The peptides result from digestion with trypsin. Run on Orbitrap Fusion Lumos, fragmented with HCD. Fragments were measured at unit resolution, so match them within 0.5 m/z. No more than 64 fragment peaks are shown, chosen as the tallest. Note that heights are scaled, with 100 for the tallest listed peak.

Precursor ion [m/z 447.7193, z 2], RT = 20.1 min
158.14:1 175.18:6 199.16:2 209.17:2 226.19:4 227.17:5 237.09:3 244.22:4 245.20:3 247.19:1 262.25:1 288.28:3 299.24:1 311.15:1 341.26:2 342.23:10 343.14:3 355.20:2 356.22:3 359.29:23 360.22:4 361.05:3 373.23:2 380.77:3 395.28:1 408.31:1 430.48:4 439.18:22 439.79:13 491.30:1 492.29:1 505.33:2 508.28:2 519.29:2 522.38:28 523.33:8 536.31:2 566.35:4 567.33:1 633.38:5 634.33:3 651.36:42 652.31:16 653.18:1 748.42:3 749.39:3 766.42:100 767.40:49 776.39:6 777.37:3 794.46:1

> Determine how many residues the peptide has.
Residue count: 7.

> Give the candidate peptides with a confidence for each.
* KDEYPSR	0.99

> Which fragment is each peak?
175.18 (y1 +R), 262.25 (y2 +S), 359.29 (y3 +P), 522.38 (y4 +Y), 651.36 (y5 +E), 766.42 (y6 +D), 373.23 (b3 +KDE), 536.31 (b4 +Y), 342.23 (y3-NH3), 505.33 (y4-NH3), 748.42 (y6-H2O), 226.19 (b2-H2O), 227.17 (b2-NH3), 356.22 (b3-NH3), 508.28 (a4), 360.22 (y3 13C), 523.33 (y4 13C), 652.31 (y5 13C), 767.40 (y6 13C)

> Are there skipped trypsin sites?
1, after K1.

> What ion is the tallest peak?
The ion observed at m/z 766.42 is y6. It represents the last 6 residues (DEYPSR), charge 1+.

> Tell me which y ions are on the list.
y1, y2, y3, y4, y5 and y6.

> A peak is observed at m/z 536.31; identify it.
m/z 536.31 represents b4, namely the first 4 residues (KDEY), charge 1+.